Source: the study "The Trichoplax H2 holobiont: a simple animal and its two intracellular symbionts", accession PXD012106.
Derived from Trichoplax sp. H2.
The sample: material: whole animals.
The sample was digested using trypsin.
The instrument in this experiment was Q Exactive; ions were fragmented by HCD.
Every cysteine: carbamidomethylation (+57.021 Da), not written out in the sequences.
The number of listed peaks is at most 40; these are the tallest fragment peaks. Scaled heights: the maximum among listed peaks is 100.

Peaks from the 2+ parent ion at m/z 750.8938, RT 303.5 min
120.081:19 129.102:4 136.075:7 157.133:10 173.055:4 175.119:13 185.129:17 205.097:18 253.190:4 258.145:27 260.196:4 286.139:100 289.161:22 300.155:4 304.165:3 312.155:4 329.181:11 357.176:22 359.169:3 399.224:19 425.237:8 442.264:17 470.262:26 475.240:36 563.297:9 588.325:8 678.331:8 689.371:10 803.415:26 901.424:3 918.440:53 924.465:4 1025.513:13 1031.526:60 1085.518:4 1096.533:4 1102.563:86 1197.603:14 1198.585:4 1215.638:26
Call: DGIIAIDNTIWGGR (99%)
PTMs: none; Molecular formula: C66H105N19O21; Error: -0.1 ppm; Intensity explained: 78%; Bond coverage: 11 of 13; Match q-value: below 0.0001; From protein: Caffeoyl-CoA O-methyltransferase (TRIADDRAFT_33765, B3SD93); Measured neutral mass: 1499.773 Da
What each peak is: internal IA-CO at 157.133 | b2 at 173.055 | y1 at 175.119 | internal IA at 185.129 | a3 at 258.145 | b3 at 286.139 | y3 at 289.161 | internal AID at 300.155 | internal NTI at 329.181 | b4 at 399.224 | a5 at 442.264 | b5 at 470.262 | y4 at 475.240 | y5 at 588.325 | y6 at 689.371 | y7 at 803.415 | y8 at 918.440 | y9 at 1031.526 | y10 at 1102.563 | y11 at 1215.638